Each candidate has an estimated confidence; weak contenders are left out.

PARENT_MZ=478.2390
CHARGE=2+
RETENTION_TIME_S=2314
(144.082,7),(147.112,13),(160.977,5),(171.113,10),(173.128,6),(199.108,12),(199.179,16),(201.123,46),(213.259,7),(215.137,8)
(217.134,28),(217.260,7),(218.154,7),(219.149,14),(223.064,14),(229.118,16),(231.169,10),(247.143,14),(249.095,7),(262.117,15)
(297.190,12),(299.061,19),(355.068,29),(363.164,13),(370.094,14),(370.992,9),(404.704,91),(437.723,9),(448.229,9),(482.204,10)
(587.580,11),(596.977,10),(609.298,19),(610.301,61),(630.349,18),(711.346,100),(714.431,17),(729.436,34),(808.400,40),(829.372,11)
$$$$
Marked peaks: 147.112 y1+ +K, 610.301 y5+, 711.346 y6+ +T, 808.400 y7+ +P, 404.704 y7++, 201.123 y2-NH3+, 217.134 a2+, 171.113 internal PT-CO, 199.108 internal PT, 262.117 internal FN, 363.164 internal TFN
Likeliest peptide: FPTFNMAK
Confidence: 0.98
Formula: C45H66N10O11S; Calculated mass: 954.4633 Da; Error: +0.1 ppm; Bonds covered: 4 of 7; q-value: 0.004; Neutral mass: 954.463 Da; Stretches of unproven order: F4-A7

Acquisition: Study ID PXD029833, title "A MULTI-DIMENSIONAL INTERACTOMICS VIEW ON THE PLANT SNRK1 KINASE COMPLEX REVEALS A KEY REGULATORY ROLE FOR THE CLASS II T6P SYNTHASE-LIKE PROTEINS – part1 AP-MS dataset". Sampled organism(s): Arabidopsis thaliana. Enzyme used for proteolysis: trypsin.